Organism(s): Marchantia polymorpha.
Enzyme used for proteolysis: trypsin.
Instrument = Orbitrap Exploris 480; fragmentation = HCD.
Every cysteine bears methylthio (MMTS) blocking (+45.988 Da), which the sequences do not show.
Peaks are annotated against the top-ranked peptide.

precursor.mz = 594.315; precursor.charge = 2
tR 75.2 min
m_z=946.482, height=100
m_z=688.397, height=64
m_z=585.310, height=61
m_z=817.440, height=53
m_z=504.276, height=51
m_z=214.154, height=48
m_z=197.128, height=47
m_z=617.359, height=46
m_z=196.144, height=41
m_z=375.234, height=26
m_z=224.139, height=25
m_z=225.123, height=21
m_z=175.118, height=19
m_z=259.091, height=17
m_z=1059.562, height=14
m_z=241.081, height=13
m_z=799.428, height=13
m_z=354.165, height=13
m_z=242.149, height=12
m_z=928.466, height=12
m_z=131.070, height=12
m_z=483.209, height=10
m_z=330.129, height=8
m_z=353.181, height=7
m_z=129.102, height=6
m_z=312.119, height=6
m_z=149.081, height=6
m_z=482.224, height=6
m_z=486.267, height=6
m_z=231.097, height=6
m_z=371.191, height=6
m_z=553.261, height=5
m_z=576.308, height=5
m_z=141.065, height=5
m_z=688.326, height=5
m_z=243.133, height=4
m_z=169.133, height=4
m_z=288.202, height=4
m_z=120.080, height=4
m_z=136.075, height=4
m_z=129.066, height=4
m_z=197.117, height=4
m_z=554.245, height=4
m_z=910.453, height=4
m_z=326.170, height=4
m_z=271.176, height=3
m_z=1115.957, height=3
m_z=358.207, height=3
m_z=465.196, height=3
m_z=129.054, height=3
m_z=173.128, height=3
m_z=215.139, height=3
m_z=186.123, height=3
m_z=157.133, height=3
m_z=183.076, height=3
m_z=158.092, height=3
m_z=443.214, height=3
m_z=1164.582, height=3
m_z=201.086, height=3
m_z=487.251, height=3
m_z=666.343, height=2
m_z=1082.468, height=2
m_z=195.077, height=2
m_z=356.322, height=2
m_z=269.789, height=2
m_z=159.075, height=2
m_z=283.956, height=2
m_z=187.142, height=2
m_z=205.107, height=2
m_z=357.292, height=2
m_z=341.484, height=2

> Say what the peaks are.
y1-NH3 (158.09), y1 (175.12), int EA-H2O (183.08), int EA (201.09), a2 (214.15), int LE-CO (215.14), b2-H2O (224.14), b2-NH3 (225.12), int EE-CO (231.10), int EE-H2O (241.08), b2 (242.15), int LE (243.13), int EE (259.09), y2-NH3 (271.18), y2 (288.20), int EEA-H2O (312.12), int EEA (330.13), b3-H2O (353.18), b3-NH3 (354.17), y3-NH3 (358.21), b3 (371.19), y3 (375.23), int LEEA (443.21), b4-H2O (482.22), b4-NH3 (483.21), y4-H2O (486.27), y4-NH3 (487.25), y4 (504.28), b5-H2O (553.26), b5-NH3 (554.25), precursor-H2O++ (585.31), y5 (617.36), b6-H2O (666.34), y6 (688.40), y7-H2O (799.43), y7 (817.44), y8-H2O (928.47), y8 (946.48), y9 (1059.56)

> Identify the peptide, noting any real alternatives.
QLEEAIESLR
ID confidence: high, 99%
Not ruled out: none